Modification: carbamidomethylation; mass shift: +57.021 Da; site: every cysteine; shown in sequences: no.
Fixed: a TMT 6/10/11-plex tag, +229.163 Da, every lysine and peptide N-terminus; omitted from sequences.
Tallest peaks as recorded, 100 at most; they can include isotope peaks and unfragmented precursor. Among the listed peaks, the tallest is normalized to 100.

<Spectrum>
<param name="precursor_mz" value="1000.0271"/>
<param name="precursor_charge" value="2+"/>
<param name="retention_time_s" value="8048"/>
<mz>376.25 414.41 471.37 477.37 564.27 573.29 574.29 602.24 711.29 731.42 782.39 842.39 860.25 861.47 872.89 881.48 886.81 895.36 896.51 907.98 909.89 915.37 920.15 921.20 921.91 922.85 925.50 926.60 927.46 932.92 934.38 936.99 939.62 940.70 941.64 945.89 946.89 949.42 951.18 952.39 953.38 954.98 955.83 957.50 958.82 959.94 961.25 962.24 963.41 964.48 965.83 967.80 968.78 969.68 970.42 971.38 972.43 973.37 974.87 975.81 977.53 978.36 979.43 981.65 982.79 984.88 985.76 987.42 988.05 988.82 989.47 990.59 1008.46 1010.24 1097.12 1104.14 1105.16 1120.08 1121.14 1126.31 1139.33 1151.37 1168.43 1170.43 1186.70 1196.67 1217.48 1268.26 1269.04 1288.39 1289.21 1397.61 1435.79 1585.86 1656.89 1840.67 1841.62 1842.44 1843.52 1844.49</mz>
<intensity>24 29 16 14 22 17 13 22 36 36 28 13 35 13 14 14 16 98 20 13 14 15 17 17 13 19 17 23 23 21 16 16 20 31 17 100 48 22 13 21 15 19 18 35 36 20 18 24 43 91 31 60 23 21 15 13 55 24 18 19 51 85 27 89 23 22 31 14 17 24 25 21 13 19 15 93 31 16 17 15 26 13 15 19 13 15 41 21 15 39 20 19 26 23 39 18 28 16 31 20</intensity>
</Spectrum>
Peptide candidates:
* LAGMEEEDLAFSTK | almost certain
Mods: only the fixed ones; Precursor error: +0.6 ppm; Explained intensity: 28%; Cleavages seen: 13 of 13; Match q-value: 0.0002; Source protein: General transcription and DNA repair factor IIH helicase/translocase subunit XPB (ERCC3, P19447); Neutral mass: 1998.040 Da; Stretches of unproven order: none
Peaks accounted for:
mz,ion
376.25,y(1)
414.41,b(2)
471.37,b(3)
477.37,y(2)
564.27,y(3)
602.24,b(4)
711.29,y(4)
731.42,b(5)
782.39,y(5)
842.39,b(6)-H2O
860.25,b(6)
895.36,y(6)
896.51,y(6) isotope
989.47,b(7)
1104.14,b(8)
1105.16,b(8) isotope
1139.33,y(8)
1217.48,b(9)
1288.39,b(10)
1289.21,b(10) isotope
1397.61,y(10)
1585.86,y(12)
1656.89,y(13)

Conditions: The sample under study is from Homo sapiens. Recorded for this sample: run type: fraction series; material: hiPSC-derived pancreatic endocrine cells and adult pancreatic islets (mixed in TMT pool); extract: basic pH reversed-phase peptide fraction. Digestion was done with trypsin. Mass spectrometer: Orbitrap Fusion. Fragmentation method: CID. The fragment scans are low resolution (about ±0.5 m/z).